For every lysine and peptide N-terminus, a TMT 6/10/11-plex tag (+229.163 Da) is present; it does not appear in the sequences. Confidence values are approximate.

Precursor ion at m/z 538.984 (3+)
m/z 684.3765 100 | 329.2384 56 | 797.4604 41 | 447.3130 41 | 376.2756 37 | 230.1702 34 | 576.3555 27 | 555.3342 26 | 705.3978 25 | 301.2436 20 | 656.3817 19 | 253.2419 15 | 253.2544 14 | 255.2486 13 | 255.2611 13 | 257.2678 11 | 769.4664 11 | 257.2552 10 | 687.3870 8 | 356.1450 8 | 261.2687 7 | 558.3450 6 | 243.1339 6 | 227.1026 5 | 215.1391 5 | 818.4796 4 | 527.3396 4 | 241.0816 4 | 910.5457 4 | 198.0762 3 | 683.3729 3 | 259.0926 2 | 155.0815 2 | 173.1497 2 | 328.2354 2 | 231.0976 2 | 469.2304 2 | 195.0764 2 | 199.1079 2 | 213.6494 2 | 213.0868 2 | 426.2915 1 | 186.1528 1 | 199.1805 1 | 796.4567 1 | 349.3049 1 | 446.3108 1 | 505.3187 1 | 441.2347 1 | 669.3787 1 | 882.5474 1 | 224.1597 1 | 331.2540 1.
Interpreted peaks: 199.11 [int. PE-CO] | 215.14 [int. EL-CO] | 224.16 [y2²⁺] | 227.10 [int. PE] | 230.17 [whole tag] | 231.10 [int. EE-CO] | 241.08 [int. EE-H2O] | 243.13 [int. EL] | 259.09 [int. EE] | 301.24 [a1] | 329.24 [b1] | 356.15 [int. PEE] | 376.28 [y1] | 426.29 [b2] | 447.31 [y2] | 469.23 [int. PEEL] | 527.34 [a3] | 555.33 [b3] | 558.35 [y3-H2O] | 576.36 [y3] | 656.38 [a4] | 684.38 [b4] | 687.39 [y4-H2O] | 705.40 [y4] | 769.47 [a5] | 797.46 [b5] | 818.48 [y5] | 882.55 [a6] | 910.55 [b6]
Assignment: VPEELLEEAK
Confidence: 0.99
Other candidates: none close
PTMs: only the fixed ones | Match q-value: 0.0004 | From protein: Proteasome subunit alpha type (KIW84_012258, A0A9D5BHA0) | Location: 250-259 | Species: Pisum sativum | Precursor neutral mass: 1613.930 Da

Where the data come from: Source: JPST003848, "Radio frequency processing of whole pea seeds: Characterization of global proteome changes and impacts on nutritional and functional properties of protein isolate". Origin (species): Lathyrus oleraceus subsp. oleraceus. Sample details: material: seed protein isolate. Cleaved with trypsin. Note that the instrument was Q Exactive.